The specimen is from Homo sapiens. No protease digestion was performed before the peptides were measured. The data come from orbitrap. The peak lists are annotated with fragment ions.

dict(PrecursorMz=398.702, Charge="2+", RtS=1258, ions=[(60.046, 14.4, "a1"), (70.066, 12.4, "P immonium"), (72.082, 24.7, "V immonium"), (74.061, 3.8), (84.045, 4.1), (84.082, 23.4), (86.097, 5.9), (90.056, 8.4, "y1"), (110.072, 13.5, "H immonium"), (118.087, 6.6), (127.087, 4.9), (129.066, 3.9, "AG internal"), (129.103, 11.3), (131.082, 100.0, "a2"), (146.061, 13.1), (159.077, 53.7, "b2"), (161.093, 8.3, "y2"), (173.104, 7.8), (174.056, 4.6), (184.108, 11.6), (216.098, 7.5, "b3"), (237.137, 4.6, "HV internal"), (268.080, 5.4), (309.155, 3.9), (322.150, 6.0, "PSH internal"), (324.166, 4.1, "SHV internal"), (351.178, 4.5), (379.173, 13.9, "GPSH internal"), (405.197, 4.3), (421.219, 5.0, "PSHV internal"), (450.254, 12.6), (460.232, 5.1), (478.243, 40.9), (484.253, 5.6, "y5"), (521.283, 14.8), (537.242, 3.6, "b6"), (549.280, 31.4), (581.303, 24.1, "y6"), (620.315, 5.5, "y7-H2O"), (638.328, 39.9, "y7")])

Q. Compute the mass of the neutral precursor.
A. The m/z less the proton mass (1.00728), all multiplied by 2, is 795.389 Da.

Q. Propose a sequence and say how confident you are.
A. SAGPSHVAA
Assignment confidence: 99%

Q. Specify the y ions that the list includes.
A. y1, y2, y5, y6 and y7.

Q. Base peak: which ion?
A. It is a2 at m/z 131.082: the first 2 residues (SA), charge 1+, minus CO.

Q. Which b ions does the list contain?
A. b2, b3 and b6.

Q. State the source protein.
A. Regulator of nonsense transcripts 1 (UPF1, Q92900), residues 981 to 989.